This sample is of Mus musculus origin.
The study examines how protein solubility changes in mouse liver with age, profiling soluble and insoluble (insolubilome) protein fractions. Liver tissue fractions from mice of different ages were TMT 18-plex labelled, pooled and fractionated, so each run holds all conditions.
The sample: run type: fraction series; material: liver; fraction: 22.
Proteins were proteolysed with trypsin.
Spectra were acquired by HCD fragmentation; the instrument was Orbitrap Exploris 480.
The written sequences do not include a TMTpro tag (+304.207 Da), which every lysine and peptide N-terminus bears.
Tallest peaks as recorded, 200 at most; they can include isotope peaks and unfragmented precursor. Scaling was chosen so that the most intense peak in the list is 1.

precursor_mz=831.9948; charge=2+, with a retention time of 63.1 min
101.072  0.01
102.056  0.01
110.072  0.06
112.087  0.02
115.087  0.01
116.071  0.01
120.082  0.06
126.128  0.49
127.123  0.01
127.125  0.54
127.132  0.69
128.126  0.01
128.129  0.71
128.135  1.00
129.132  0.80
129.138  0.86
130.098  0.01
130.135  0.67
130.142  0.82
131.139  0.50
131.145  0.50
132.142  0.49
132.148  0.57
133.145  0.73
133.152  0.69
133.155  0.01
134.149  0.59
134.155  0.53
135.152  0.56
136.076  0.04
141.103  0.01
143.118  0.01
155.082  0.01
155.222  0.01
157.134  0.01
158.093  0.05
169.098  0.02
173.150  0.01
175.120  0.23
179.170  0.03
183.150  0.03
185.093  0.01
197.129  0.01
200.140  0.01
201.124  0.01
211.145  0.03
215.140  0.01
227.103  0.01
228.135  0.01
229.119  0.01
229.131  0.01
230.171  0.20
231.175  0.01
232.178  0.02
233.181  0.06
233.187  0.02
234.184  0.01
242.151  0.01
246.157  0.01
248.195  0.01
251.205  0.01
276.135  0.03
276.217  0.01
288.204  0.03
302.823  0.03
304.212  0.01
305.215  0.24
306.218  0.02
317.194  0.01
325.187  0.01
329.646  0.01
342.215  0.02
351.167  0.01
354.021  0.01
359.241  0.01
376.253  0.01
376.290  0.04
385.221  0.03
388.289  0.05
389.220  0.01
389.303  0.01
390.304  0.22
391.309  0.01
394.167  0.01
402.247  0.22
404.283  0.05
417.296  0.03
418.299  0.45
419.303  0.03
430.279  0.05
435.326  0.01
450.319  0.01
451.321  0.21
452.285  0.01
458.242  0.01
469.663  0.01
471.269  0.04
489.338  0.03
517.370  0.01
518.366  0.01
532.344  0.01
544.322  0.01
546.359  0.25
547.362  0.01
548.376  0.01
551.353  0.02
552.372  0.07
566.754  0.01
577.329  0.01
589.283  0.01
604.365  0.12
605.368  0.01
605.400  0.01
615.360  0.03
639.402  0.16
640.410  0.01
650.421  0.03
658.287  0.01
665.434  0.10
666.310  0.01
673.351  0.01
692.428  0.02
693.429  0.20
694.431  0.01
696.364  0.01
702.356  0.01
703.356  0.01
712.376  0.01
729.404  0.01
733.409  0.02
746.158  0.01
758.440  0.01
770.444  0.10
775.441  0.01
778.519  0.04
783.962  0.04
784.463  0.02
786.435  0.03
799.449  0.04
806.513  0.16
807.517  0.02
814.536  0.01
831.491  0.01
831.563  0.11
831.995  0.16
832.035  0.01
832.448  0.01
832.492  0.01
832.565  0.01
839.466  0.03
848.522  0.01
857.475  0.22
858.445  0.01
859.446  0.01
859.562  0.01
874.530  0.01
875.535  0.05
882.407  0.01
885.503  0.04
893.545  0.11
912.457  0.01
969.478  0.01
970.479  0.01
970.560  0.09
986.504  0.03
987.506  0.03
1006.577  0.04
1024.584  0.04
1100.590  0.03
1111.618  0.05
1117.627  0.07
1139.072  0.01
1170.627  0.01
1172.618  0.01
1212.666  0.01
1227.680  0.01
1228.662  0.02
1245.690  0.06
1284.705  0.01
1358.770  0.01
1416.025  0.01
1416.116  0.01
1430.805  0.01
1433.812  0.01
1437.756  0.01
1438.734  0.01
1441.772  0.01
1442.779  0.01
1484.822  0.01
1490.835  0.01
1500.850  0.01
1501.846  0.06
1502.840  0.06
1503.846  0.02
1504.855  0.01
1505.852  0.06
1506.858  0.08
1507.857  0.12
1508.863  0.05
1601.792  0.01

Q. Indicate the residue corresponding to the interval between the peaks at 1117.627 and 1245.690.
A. Gap of 128.063 observed, consistent with residue mass 128.059 for glutamine (Q).

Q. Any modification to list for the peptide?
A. No.

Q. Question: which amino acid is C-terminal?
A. Lysine (K).

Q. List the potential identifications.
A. IQFLSMSTK
Certainty: near certain, 99%

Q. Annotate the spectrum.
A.
imm Q: 101.072
imm F: 120.082
reporter ion: 126.128
reporter ion: 127.123
reporter ion: 127.125
reporter ion: 127.132
reporter ion: 128.126
reporter ion: 128.129
reporter ion: 128.135
reporter ion: 129.132
reporter ion: 129.138
reporter ion: 130.135
reporter ion: 130.142
reporter ion: 131.139
reporter ion: 131.145
reporter ion: 132.142
reporter ion: 132.148
reporter ion: 133.145
reporter ion: 133.152
reporter ion: 133.155
reporter ion: 134.149
reporter ion: 134.155
reporter ion: 135.152
LS internal: 201.124
QF internal: 276.135
whole tag: 305.215
whole tag M+1: 306.218
QFL internal: 389.220
a1: 390.304
a1 M+1: 391.309
b1: 418.299
b1 M+1: 419.303
y1: 451.321
a2: 518.366
b2: 546.359
b2 M+1: 547.362
y2: 552.372
y3: 639.402
y3 M+1: 640.410
a3: 665.434
b3: 693.429
b3 M+1: 694.431
y4: 770.444
a4: 778.519
b4: 806.513
b4 M+1: 807.517
parent(2+): 831.995
parent(2+) M+1: 832.492
y5-18: 839.466
y5: 857.475
b5-18: 875.535
b5: 893.545
y6: 970.560
b6-18: 1006.577
b6: 1024.584
b7: 1111.618
y7: 1117.627
b8: 1212.666
y8-18: 1227.680
y8-17: 1228.662
y8: 1245.690